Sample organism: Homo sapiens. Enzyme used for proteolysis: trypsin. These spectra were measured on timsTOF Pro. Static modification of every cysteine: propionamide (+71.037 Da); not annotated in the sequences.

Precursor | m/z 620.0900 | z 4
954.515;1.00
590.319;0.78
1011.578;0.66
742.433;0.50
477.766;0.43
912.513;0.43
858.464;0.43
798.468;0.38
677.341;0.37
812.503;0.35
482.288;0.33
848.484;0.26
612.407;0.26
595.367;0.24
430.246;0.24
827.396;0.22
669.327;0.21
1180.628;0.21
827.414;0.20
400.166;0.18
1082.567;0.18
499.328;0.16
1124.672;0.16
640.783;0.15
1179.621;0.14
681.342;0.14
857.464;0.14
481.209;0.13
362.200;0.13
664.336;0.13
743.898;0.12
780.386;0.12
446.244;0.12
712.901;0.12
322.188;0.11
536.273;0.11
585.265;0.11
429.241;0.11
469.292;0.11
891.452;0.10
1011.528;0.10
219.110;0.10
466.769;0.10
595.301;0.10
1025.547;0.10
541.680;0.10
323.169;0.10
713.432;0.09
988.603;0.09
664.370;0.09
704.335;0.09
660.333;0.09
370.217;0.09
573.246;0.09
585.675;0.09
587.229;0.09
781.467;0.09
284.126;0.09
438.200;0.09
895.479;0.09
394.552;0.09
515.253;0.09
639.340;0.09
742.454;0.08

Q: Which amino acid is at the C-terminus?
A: Arginine, i.e. R.

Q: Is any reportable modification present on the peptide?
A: Nope.

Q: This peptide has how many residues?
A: Its length is 23 residues.

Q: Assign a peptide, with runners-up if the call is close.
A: KGTVLLADNVICPGAPDFLAHVR (firm)

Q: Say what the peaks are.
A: 284.126 -> internal APD; 322.188 -> internal LAH; 323.169 -> internal PGAP; 400.166 -> internal CPGA; 429.241 -> y7^2; 438.200 -> internal PGAPD; 477.766 -> y8^2; 482.288 -> y4; 499.328 -> b5; 585.265 -> internal PGAPDF; 590.319 -> y11^2; 595.367 -> y5; 612.407 -> b6; 660.333 -> y18^3; 677.341 -> y12^2; 742.433 -> y6; 798.468 -> b8; 857.464 -> y7; 895.479 -> b9-17; 912.513 -> b9; 954.515 -> y8; 1011.578 -> b10; 1025.547 -> y9; 1082.567 -> y10; 1124.672 -> b11; 1179.621 -> y11

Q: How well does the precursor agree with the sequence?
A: That is an error of +2.0 ppm, since the calculated m/z is 620.0888.

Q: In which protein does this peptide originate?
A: Catechol O-methyltransferase (COMT, P21964), residues 212 to 234.

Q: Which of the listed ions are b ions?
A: b5, b6, b8, b9, b10 and b11.